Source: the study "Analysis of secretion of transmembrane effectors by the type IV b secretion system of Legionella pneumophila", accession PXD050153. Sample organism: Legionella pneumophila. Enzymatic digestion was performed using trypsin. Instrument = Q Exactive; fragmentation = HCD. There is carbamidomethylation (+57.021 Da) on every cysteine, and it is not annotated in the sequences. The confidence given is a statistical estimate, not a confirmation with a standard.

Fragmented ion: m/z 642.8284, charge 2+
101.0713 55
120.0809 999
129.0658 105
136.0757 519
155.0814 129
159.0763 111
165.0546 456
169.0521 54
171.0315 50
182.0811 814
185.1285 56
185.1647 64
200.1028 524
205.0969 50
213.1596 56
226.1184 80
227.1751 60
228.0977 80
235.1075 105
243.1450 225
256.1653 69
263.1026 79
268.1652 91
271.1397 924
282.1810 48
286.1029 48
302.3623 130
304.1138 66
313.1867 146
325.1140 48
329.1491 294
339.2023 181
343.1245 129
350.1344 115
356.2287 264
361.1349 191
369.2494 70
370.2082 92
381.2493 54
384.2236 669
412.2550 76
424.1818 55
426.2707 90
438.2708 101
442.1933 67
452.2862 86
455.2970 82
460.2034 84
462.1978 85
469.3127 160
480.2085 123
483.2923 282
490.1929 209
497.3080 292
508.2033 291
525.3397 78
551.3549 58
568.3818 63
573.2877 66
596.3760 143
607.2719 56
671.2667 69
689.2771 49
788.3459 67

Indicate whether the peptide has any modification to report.
No, there is none to report.

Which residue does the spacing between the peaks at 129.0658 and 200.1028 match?
The residue mass of alanine (A) is 71.0371, which matches the gap of 71.0370.

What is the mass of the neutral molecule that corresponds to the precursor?
That works out to 1283.642 Da: (m/z − 1.00728) × 2.

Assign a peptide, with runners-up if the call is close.
GAAAILVGTSDFY [99%]

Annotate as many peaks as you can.
101.0713 a2
120.0809 imm F
129.0658 b2
136.0757 imm Y
159.0763 int(GT)
182.0811 y1
185.1285 int(AI)
185.1647 int(LV-CO)
200.1028 b3
213.1596 int(LV)
227.1751 int(IL)
235.1075 int(DF-CO)
243.1450 a4
256.1653 int(AAI)
263.1026 int(DF)
271.1397 b4
286.1029 int(TSD-H2O)
304.1138 int(TSD)
329.1491 y2
350.1344 int(SDF)
356.2287 a5
361.1349 int(GTSD)
369.2494 int(AAIL)
384.2236 b5
469.3127 a6
497.3080 b6
568.3818 a7
596.3760 b7
671.2667 y6-H2O
689.2771 y6
788.3459 y7

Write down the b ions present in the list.
b2, b3, b4, b5, b6 and b7.

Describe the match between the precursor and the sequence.
Error +1.9 ppm vs. calculated m/z 642.8272.

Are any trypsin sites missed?
There are none.